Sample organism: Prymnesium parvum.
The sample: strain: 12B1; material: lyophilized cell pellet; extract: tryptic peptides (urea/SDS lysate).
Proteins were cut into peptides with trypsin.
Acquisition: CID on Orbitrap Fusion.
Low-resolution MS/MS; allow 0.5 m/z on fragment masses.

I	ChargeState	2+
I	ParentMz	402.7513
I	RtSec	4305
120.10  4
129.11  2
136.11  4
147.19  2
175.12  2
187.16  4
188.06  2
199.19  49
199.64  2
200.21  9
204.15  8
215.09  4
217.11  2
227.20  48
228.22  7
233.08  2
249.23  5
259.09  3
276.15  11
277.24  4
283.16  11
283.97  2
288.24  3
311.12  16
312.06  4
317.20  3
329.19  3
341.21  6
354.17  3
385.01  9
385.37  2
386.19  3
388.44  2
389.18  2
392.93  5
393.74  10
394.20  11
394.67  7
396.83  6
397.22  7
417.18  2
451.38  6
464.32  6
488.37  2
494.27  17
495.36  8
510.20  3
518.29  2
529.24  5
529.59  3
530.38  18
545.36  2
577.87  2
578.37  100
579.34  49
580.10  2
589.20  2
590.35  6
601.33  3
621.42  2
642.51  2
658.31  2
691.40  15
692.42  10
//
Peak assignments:
m/z 204.15: y(2) +GK
m/z 317.20: y(3) +I
m/z 464.32: y(4) +F
m/z 578.37: y(5) +N
m/z 691.40: y(6) +L
m/z 227.20: b(2) +IL
m/z 341.21: b(3) +N
m/z 488.37: b(4) +F
m/z 601.33: b(5) +I
m/z 187.16: y(2)-NH3
m/z 199.19: a(2)
m/z 393.74: p-H2O^2
m/z 120.10: immonium F
m/z 579.34: y(5) iso1
Leading candidate: ILNFIGK, 0.99
Mass error: -3.1 ppm
Share of listed intensity explained: 55%
Cleavages seen: 5 of 6
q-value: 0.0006
Residues whose order the peaks leave open: G6-K7